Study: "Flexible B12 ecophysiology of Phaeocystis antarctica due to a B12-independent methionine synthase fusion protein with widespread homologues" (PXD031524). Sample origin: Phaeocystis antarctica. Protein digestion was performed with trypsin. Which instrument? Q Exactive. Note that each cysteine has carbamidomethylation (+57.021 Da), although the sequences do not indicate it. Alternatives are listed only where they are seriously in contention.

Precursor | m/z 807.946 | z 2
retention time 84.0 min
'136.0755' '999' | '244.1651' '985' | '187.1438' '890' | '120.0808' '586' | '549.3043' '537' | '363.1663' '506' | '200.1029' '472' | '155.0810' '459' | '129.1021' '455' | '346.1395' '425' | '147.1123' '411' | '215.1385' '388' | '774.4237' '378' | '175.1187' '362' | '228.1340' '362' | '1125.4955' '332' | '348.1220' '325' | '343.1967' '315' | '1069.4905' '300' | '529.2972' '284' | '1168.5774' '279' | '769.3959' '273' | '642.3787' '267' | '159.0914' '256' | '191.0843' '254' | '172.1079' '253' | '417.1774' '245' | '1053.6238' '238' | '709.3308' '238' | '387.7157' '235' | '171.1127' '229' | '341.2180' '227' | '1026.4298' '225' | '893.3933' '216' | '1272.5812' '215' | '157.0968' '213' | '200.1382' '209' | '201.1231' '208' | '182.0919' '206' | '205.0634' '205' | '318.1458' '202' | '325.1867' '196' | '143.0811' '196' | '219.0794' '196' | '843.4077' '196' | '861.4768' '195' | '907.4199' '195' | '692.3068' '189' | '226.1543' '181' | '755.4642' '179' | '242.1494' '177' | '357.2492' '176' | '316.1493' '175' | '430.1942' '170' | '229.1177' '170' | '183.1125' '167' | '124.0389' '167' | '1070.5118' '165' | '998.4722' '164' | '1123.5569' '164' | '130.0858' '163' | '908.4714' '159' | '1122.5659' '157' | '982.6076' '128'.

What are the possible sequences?
QAYAQANLLLGDIPK
Chance of being right: 0.99

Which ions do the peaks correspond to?
129.1021 -> y1-H2O | 130.0858 -> y1-NH3 | 136.0755 -> imm. Y | 147.1123 -> y1 | 172.1079 -> a2 | 182.0919 -> b2-H2O | 200.1029 -> b2 | 226.1543 -> y2-H2O | 244.1651 -> y2 | 341.2180 -> int NLL | 346.1395 -> b3-NH3 | 357.2492 -> y3 | 363.1663 -> b3 | 417.1774 -> b4-NH3 | 529.2972 -> y5 | 642.3787 -> y6 | 755.4642 -> y7 | 1053.6238 -> y10